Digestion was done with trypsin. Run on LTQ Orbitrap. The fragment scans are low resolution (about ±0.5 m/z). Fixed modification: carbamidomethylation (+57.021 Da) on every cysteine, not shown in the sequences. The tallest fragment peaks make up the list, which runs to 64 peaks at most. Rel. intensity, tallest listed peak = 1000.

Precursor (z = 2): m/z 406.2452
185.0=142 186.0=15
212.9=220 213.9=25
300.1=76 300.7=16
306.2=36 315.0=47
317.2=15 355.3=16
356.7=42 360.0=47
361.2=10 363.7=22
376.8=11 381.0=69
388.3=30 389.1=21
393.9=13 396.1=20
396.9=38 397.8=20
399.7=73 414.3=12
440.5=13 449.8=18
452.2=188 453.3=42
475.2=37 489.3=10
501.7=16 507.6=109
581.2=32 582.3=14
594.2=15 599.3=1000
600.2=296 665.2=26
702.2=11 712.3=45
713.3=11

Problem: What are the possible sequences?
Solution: VLFPHAK
Probability: 99%

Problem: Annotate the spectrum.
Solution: y4 at 452.2, y5 +F at 599.3, y5++ at 300.1, y6 +L at 712.3, y6++ at 356.7, b2 +VL at 212.9, b3 +F at 360.0, b6 +PHA at 665.2, y5-H2O at 581.2, a2 at 185.0, b3 isotope at 361.2, y4 isotope at 453.3, y5-H2O isotope at 582.3, y5 isotope at 600.2, y6 isotope at 713.3

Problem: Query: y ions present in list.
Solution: y4, y5 and y6.

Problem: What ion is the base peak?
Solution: mz=599.3; ion=y5; description=the last 5 residues (FPHAK), charge 1+